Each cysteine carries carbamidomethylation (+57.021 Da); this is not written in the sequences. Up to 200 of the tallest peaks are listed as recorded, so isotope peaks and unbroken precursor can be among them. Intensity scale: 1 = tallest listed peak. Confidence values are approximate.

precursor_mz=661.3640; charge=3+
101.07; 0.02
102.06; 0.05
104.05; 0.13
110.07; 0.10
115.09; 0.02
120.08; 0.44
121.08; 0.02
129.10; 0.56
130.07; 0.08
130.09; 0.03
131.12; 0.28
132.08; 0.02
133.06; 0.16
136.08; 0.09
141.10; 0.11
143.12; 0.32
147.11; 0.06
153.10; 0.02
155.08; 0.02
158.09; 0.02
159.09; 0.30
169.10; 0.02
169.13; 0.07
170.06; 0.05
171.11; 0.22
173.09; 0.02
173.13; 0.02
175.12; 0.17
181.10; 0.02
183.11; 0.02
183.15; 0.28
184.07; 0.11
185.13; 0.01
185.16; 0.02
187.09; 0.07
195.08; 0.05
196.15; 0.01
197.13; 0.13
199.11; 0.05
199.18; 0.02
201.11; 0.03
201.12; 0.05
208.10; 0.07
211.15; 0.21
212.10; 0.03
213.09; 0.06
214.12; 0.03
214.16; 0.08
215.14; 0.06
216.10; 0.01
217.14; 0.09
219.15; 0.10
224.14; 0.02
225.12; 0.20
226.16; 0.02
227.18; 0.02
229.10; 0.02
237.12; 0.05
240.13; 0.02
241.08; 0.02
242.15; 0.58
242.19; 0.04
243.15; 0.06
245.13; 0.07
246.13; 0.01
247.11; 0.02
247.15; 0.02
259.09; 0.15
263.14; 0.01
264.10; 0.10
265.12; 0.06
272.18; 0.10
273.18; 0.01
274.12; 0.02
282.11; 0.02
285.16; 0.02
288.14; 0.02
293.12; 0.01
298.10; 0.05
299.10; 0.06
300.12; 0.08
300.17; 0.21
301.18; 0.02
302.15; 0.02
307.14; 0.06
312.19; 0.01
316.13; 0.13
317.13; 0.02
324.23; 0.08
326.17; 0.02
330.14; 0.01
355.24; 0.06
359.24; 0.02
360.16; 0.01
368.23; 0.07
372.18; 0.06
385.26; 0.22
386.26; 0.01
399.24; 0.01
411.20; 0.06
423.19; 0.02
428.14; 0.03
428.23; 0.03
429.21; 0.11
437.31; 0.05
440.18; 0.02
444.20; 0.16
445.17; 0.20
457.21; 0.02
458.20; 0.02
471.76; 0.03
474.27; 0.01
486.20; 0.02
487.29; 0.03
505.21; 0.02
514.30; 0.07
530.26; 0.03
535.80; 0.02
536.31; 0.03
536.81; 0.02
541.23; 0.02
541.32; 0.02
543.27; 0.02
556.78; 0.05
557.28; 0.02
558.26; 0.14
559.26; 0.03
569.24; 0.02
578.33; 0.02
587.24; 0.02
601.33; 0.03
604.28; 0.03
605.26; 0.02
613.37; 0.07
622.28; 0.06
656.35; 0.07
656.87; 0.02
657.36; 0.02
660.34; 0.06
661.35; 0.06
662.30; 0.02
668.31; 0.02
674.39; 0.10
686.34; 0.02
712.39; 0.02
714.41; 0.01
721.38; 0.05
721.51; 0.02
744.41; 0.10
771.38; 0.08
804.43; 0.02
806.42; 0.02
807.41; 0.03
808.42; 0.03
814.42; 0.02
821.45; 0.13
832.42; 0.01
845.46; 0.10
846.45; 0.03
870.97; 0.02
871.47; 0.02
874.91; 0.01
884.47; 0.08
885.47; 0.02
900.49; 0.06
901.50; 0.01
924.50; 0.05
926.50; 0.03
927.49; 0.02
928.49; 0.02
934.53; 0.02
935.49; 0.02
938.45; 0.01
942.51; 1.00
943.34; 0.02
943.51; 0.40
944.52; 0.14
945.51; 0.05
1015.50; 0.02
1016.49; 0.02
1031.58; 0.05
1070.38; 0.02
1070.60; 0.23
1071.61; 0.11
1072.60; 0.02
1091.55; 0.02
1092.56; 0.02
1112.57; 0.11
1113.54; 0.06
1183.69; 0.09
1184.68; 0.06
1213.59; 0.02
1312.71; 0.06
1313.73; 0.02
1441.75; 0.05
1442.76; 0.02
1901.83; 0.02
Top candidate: IQLWEEIKPTMVEPLR
Chance of being right: 99%
Chemical formula: C91H148N22O25S; Monoisotopic mass: 1981.0707 Da; Cleavages seen: 13 of 15; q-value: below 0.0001; Measured neutral mass: 1981.070 Da; Order not shown by the fragments: I1-Q2, P14-L15
Identified fragments: [(175.12, "y1"), (385.26, "y3"), (514.30, "y4"), (613.37, "y5"), (744.41, "y6"), (845.46, "y7"), (942.51, "y8"), (471.76, "y8^2"), (1070.60, "y9"), (535.80, "y9^2"), (1183.69, "y10"), (656.87, "y11^2"), (721.38, "y12^2"), (870.97, "y14^2"), (242.15, "b2"), (355.24, "b3"), (541.32, "b4"), (158.09, "y1-NH3"), (368.23, "y3-NH3"), (924.50, "y8-H2O"), (712.39, "y12-H2O^2"), (926.50, "y15-NH3^2"), (224.14, "b2-H2O"), (225.12, "b2-NH3"), (214.16, "a2"), (326.17, "int VEP"), (360.16, "int MVE"), (372.18, "int EEI"), (411.20, "int LWE-H2O"), (428.23, "int QLW"), (429.21, "int LWE"), (445.17, "int WEE"), (457.21, "int MVEP"), (558.26, "int LWEE"), (101.07, "imm(Q)"), (102.06, "imm(E)"), (104.05, "imm(M)"), (159.09, "imm(W)"), (243.15, "b2 iso1"), (386.26, "y3 iso1"), (559.26, "int LWEE iso1"), (871.47, "y14^2 iso1"), (943.51, "y8 iso1"), (944.52, "y8 iso2"), (1071.61, "y9 iso1"), (1184.68, "y10 iso1")]

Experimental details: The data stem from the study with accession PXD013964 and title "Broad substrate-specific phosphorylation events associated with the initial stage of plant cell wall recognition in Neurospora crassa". In terms of species, the sample is from Neurospora crassa. The sample: strain: FGSC 2489; genotype: wild type; medium: Vogel's salts, pre-grown on 2% sucrose; treatment: D-xylose; dose: 2 mM; time: 2 minute. Protease used: trypsin. These spectra were measured on Q Exactive.